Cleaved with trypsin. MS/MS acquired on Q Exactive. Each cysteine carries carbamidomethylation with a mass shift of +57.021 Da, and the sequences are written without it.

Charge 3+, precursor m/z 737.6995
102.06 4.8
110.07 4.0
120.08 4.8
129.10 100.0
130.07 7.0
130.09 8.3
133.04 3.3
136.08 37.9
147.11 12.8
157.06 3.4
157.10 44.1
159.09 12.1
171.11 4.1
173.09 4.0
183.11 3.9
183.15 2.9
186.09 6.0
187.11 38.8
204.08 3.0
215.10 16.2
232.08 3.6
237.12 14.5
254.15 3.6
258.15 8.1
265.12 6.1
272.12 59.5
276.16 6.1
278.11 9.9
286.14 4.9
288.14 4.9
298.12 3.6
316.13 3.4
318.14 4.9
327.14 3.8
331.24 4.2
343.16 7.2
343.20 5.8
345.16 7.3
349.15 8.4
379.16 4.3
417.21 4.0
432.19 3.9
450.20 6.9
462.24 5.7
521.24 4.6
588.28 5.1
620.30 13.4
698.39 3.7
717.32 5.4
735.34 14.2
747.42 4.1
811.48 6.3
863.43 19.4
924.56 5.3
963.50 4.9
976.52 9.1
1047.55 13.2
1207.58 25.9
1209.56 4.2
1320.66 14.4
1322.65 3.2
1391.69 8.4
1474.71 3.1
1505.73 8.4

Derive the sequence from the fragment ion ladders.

Taking the precursor at m/z 737.6995 with its charge of 3+, we get a neutral mass of 2210.077 Da.

y ladder as read from the C-terminus, with water plus a proton (19.018) as the base:
y1 147.11: +128.09 = K
y2 276.16: +129.05 = E
y3 462.24: +186.08 = W
y5 620.30: +158.06 = a gap (could be A + S, or G + T, in either order)
y6 735.34: +115.04 = D
y7 863.43: +128.09 = K
y8 976.52: +113.09 = L/I
y9 1047.55: +71.03 = A
y10 1207.58: +160.03 = C(+57.02)
y11 1320.66: +113.08 = L/I
y12 1391.69: +71.03 = A
y13 1505.73: +114.04 = N
Spacing between the final y ion and MH+: 705.35 = a gap that this step does not resolve

b series | from N-terminus | start H+ (1.007):
b? 157.10: +156.09 = a gap (could be R, or G + V, in either order)
b? 272.12: +115.02 = D

Given the precursor mass, the b ion at 272.12 and the y ion at 1505.73 break bonds that are 434.24 apart: a gap that this step does not resolve

From these steps alone: [156.09]D[434.24]NALCALKD[158.06]WEK. Any L could be I.

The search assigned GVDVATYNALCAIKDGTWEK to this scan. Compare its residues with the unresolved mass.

156.09 Da is GV, whose residues add up to 156.090.
434.24 Da is VATY, whose residues add up to 434.217.
158.06 Da is GT, whose residues add up to 158.069.
Its calculated mass is 2210.068 Da, and the precursor gives 2210.077.

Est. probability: 0.99
Fragment matches: 102.06 imm(E), 129.10 a2+, 130.07 y2-NH3++, 130.09 y1-NH3+, 133.04 imm(C(cam)), 136.08 imm(Y), 147.11 y1+, 157.10 b2+, 159.09 imm(W), 171.11 int(VA), 173.09 int(AT), 186.09 int(NA), 187.11 int(VD-CO), 204.08 int(CA-CO), 215.10 int(VD), 232.08 int(CA), 237.12 int(TY-CO), 258.15 y2-H2O+, 265.12 int(TY), 272.12 b3+, 276.16 y2+, 278.11 int(YN), 286.14 int(DVA), 288.14 int(TW), 298.12 int(WE-H2O), 316.13 int(WE), 345.16 int(ALC), 349.15 int(YNA), 379.16 int(TYN), 450.20 int(ATYN), 462.24 y3+, 620.30 y5+, 717.32 y6-H2O+, 735.34 y6+, 863.43 y7+, 976.52 y8+, 1047.55 y9+, 1207.58 y10+, 1320.66 y11+, 1391.69 y12+, 1505.73 y13+